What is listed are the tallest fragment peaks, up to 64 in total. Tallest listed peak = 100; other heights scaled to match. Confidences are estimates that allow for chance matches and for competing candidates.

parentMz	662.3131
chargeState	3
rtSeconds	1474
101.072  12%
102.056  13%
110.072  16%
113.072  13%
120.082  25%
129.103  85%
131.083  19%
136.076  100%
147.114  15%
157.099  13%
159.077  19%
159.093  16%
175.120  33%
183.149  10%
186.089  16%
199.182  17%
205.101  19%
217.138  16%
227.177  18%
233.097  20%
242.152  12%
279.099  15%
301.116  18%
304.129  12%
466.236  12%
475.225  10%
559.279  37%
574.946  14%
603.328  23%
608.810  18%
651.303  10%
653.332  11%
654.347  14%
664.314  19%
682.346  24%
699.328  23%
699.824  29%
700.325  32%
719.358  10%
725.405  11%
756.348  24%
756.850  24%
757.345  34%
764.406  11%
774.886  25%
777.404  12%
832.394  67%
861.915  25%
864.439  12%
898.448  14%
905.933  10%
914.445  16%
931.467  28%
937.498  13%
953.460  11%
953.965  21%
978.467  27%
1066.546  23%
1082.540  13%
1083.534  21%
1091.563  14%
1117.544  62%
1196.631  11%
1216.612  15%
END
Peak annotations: y1 (175.120), y4 (475.225), y5 (603.328), y7 (832.394), y8 (931.467), y8²⁺ (466.236), y9 (1117.544), y9²⁺ (559.279), y10 (1216.612), y10²⁺ (608.810), y11²⁺ (682.346), y13²⁺ (774.886), b2 (159.077), y8-NH3 (914.445), b3-H2O (304.129), a2 (131.083), internal-GQ (186.089), internal-YD (279.099), internal-DGQ (301.116), immonium Q (101.072), immonium F (120.082), immonium Y (136.076), immonium W (159.093)
Possible sequences: {"GTYDGQFVWVNDKANDR": 0.99}
Modified residues: none | Molecular formula: C87H125N25O29 | Calculated monoisotopic mass: 1983.9075 Da | Mass error: +5.0 ppm | Share of listed intensity explained: 45% | Bond coverage: 10 of 16 | Protein: Cytochrome-c oxidase (DEACI_0711, A0A8S0WEF1) | Residues: 123-139 | Taxon: Acididesulfobacillus acetoxydans | Precursor neutral mass: 1983.917 Da

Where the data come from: The analysed material came from Acididesulfobacillus acetoxydans. Conditions of this sample: strain: DSM 29876; material: cells; medium: anoxic basal medium with glycerol and yeast extract; time: mid-exponential phase; treatment: nitrate as electron acceptor (20 mM nitrate). The digesting enzyme was trypsin. MS2 spectra: HCD, acquired on Orbitrap Exploris 480.